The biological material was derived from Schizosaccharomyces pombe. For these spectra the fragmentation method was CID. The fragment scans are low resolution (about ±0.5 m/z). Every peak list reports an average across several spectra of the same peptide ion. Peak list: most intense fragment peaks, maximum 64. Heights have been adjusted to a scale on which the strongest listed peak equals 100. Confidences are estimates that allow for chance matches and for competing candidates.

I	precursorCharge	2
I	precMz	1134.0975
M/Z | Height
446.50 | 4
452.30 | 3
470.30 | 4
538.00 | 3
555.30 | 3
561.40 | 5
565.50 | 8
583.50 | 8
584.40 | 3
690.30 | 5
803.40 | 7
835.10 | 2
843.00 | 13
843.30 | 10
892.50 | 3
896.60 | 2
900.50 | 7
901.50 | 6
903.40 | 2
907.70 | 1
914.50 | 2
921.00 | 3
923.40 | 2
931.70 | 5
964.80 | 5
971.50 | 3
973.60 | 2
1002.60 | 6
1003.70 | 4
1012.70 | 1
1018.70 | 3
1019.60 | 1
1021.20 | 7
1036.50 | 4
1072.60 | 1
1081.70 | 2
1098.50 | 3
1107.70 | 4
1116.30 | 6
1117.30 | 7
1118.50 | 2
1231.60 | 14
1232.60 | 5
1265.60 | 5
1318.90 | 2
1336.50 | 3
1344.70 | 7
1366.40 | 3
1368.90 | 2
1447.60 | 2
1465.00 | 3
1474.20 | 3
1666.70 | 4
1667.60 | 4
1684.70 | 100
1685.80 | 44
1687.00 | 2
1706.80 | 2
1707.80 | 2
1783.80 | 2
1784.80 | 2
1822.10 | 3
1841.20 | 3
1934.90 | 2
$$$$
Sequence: LLLSGVPNEINDAQLEDLASR
Assignment confidence: secure
Modified residues: none
Theoretical neutral mass: 2266.1805 Da
Intensity explained: 72%
Cleavages seen: 12 of 20
Protein's organism: Schizosaccharomyces pombe
Annotated peaks: y4 = 446.50; a6 = 555.30; y5 = 561.40; b6-H2O = 565.50; b6 = 583.50; b6 isotope = 584.40; y6 = 690.30; y7 = 803.40; y15(2+) = 843.00; y16(2+) = 892.50; y8-NH3 = 914.50; y17(2+) = 921.00; y8 = 931.70; y9 = 1002.60; y9 isotope = 1003.70; b10-H2O = 1018.70; y19(2+) = 1021.20; b10 = 1036.50; y11 = 1231.60; y11 isotope = 1232.60; b12 = 1265.60; y12 = 1344.70; b14 = 1465.00; y15-H2O = 1666.70; y15-H2O isotope = 1667.60; y15 = 1684.70; y15 isotope = 1685.80; b17 = 1822.10